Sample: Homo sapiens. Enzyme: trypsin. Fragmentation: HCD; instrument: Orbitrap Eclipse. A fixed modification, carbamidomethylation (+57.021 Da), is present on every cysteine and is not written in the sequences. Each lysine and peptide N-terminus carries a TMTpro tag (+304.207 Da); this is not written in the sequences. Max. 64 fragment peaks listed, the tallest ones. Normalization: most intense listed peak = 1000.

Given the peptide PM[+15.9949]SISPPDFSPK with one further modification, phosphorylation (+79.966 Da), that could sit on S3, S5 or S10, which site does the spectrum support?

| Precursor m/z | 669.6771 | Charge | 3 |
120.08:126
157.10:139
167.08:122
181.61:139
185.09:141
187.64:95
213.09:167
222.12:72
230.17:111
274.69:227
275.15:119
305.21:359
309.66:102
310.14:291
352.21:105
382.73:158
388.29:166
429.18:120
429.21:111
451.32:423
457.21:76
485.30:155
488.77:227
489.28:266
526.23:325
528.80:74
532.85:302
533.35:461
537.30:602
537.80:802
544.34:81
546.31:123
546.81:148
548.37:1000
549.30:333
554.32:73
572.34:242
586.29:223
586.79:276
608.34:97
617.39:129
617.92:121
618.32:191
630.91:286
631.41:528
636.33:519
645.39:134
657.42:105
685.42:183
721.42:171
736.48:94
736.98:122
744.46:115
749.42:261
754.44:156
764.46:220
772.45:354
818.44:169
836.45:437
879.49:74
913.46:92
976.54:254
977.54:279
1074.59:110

S10 accounts for y7^2 at 586.29 and b5 at 836.45, which S5 cannot do. S10 accounts for b3 at 636.33, b4 at 749.42 and b5 at 836.45, which S3 cannot do. Site = S10; peptide = PM[+15.9949]SISPPDFS[+79.9663]PK.

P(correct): 99%
Labelled peaks: 120.08 = Imm-F, 274.69 = y2^2, 305.21 = tag ion, 310.14 = internal PPD, 382.73 = y4-H3PO4^2, 451.32 = y1, 457.21 = internal PPDF, 485.30 = b2-CH4SO, 488.77 = y6-H3PO4^2, 489.28 = y6-H3PO4^2 13C, 537.30 = y7-H3PO4^2, 537.80 = y7-H3PO4^2 13C, 548.37 = y2, 549.30 = b2, 572.34 = b3-CH4SO, 586.29 = y7^2, 586.79 = y7^2 13C, 608.34 = a3, 617.39 = y3-H3PO4, 618.32 = b3-H2O, 636.33 = b3, 685.42 = b4-CH4SO, 721.42 = a4, 749.42 = b4, 764.46 = y4-H3PO4, 772.45 = b5-CH4SO, 818.44 = b5-H2O, 836.45 = b5, 879.49 = y5-H3PO4, 976.54 = y6-H3PO4, 977.54 = y6-H3PO4 13C